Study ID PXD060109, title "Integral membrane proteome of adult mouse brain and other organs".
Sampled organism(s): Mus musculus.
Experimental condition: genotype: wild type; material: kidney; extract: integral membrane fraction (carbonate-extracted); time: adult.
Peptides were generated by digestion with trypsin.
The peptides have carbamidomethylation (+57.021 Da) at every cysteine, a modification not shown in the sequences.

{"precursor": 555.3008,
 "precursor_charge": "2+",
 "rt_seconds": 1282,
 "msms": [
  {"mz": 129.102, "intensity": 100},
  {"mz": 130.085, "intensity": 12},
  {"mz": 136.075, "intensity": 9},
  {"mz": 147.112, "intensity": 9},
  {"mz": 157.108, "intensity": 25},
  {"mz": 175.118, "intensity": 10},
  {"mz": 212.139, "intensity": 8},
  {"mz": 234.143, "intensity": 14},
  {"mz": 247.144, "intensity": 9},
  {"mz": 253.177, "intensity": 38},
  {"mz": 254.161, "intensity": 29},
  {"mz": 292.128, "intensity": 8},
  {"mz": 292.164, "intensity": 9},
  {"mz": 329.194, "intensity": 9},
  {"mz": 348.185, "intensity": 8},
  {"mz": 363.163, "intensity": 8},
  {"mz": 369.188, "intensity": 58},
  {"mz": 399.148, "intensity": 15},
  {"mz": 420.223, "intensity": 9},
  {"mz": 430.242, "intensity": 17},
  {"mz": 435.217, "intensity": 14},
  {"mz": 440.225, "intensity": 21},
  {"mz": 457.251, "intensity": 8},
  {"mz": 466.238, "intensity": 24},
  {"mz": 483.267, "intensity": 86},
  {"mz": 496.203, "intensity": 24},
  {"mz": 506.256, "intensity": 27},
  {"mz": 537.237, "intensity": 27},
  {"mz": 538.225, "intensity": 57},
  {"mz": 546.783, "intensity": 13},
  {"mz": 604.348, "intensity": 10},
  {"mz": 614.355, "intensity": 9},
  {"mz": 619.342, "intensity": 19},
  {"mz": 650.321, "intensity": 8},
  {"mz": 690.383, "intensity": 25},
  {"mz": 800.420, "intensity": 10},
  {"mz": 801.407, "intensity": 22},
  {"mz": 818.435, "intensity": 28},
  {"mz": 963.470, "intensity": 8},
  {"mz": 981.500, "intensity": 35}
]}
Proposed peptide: KYQAIASNSK
Probability correct: 0.99
Modifications: none; Theoretical neutral mass: 1108.5877 Da; Matched intensity: 45%; Bond coverage: 9 of 9; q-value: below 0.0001; Organism: Mus musculus; Observed mass: 1108.587 Da
Matched peaks:
mz,ion
147.11,y1
234.14,y2
348.19,y3
435.22,y4
506.26,y5
619.34,y6
690.38,y7
818.44,y8
981.50,y9
292.16,b2
420.22,b3
604.35,b5
963.47,b9
129.10,y1-H2O
130.09,y1-NH3
800.42,y8-H2O
801.41,y8-NH3
329.19,b6-H2O++
546.78,p-NH3++
363.16,internal YQA
136.08,immonium Y